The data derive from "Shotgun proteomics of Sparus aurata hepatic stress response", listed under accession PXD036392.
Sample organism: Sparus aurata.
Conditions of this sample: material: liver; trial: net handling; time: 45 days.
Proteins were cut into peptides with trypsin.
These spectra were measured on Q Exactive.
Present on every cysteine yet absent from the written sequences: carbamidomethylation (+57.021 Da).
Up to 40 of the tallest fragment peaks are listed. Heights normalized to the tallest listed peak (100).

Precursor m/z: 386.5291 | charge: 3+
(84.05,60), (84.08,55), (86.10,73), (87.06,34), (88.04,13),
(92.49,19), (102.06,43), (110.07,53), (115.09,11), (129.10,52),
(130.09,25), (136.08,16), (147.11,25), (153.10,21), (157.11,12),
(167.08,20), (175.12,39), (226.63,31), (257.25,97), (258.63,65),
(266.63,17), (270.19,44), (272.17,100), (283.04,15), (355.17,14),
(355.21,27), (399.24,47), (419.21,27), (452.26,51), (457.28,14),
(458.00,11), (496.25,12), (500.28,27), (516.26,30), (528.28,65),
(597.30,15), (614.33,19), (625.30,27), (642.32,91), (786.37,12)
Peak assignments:
  84.05 immonium E-H2O
  86.10 immonium L/I
  87.06 immonium N
  102.06 immonium E
  157.11 y1-H2O
  175.12 y1
  226.63 y4-CH4SO^2
  258.63 y4^2
  270.19 b2
  272.17 y2
  355.21 y3-CH4SO
  399.24 b3
  419.21 y3
  452.26 y4-CH4SO
  500.28 a4
  516.26 y4
  528.28 b4
  614.33 a5
  625.30 b5-NH3
  642.32 b5
Shortlist:
1. RLEENPM[+15.9949]PR (0.99)
PTMs: oxidation on M7
Chemical formula: C47H80N16O16S
Share of listed intensity explained: 64%
Bonds covered: 7 of 8
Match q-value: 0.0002
Organism: Sparus aurata
Measured neutral mass: 1156.565 Da